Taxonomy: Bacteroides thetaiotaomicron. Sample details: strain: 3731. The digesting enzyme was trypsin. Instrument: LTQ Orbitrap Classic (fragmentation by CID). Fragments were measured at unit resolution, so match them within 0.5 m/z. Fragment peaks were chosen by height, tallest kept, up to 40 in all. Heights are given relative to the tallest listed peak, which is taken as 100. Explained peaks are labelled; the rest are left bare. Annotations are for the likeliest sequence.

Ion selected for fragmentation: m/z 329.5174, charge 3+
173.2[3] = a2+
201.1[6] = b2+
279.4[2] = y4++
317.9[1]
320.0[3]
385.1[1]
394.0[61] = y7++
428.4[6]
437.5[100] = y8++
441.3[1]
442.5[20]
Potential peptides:
#1 ISGTAERPR	0.99
Mods: none
Molecular formula: C40H71N15O14
Theoretical neutral mass: 985.5305 Da
Error: -0.1 ppm
Matched intensity: 84%
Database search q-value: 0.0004
Protein match: Large ribosomal subunit protein uL18 (rplR, Q8A492)
Location: 19-27
Taxon: Bacteroides thetaiotaomicron
Measured neutral mass: 985.530 Da